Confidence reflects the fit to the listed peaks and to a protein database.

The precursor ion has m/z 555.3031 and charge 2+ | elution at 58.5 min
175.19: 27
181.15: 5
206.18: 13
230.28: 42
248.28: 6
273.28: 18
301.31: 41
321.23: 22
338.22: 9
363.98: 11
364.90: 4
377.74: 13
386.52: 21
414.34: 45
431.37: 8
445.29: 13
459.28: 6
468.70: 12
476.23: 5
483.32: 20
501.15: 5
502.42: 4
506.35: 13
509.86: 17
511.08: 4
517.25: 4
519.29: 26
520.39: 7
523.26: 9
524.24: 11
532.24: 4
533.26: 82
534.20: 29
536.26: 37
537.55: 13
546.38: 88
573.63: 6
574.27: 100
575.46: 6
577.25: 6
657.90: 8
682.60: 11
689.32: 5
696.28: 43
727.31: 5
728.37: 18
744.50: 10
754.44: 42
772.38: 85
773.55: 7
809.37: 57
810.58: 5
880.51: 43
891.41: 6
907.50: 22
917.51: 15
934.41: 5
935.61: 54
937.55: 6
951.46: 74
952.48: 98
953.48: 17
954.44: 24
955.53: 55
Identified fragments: {"175.19": "y(1)", "338.22": "y(2)", "536.26": "y(4)", "696.28": "y(5)", "809.37": "y(6)", "301.31": "b(1)", "414.34": "b(2)", "574.27": "b(3)", "772.38": "b(5)", "935.61": "b(6)", "321.23": "y(2)-NH3", "519.29": "y(4)-NH3", "754.44": "b(5)-H2O", "917.51": "b(6)-H2O", "273.28": "a(1)", "907.50": "a(6)", "520.39": "y(4)-NH3 isotope", "575.46": "b(3) isotope", "773.55": "b(5) isotope"}
Proposed sequence: (tmt)-ALC(cam)PTYR (high, 99%)
Mods: a TMT 6/10/11-plex tag on the N-terminus and carbamidomethylation on C3; Theoretical neutral mass: 1108.5902 Da; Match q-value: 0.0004; Species: Paratrimastix pyriformis; Measured neutral mass: 1108.592 Da; Stretches of unproven order: P4-T5

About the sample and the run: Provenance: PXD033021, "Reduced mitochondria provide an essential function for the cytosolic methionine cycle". Sample organism: Paratrimastix pyriformis. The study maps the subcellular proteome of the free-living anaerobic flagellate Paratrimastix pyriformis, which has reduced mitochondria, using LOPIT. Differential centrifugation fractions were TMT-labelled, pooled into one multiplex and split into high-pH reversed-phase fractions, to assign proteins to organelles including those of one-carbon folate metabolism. The sample: material: cells; tmt channels: differential centrifugation subcellular fractions (LOPIT). The proteins were cleaved with trypsin. MS instrument: Orbitrap Fusion | fragmentation: CID. Fragment masses are of low resolution, good to about 0.5 m/z.